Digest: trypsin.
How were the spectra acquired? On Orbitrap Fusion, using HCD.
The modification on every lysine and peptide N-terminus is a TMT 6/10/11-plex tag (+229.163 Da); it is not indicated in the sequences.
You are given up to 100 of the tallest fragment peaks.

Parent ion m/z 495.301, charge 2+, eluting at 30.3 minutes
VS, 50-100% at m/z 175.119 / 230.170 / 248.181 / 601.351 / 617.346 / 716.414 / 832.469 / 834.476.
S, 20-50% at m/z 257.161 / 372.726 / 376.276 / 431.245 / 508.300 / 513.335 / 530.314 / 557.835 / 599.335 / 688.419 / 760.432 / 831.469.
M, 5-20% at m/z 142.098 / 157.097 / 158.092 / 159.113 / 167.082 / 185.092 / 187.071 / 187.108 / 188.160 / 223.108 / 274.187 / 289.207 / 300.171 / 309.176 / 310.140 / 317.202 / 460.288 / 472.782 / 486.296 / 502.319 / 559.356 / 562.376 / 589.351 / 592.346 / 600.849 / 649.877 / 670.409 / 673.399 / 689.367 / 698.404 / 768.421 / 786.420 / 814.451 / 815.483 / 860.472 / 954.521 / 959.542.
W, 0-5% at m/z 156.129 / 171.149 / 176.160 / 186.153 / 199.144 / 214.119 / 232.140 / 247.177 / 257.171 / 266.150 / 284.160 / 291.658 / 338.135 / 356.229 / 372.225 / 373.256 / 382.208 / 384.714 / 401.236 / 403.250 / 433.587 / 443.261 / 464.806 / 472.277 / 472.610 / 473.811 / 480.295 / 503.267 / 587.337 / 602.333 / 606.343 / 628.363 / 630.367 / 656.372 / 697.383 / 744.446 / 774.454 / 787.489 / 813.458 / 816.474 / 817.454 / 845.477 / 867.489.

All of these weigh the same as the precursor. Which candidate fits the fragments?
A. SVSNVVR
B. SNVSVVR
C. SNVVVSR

Option: B; peptide: SNVSVVR. Tally of matched b and y ions: 8 for A, 12 for B and 8 for C.

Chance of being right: 0.99
Fragment annotation: 158.09 y_1-NH3, 175.12 y_1, 230.17 intact tag, 257.16 y_2-NH3, 274.19 y_2, 289.21 a_1, 317.20 b_1, 356.23 y_3-NH3, 373.26 y_3, 403.25 a_2, 431.25 b_2, 443.26 y_4-NH3, 460.29 y_4, 486.30 p-H2O 2+, 502.32 a_3, 530.31 b_3, 559.36 y_5, 589.35 a_4, 599.34 b_4-H2O, 617.35 b_4, 656.37 y_6-NH3, 673.40 y_6, 688.42 a_5, 698.40 b_5-H2O, 716.41 b_5, 787.49 a_6, 815.48 b_6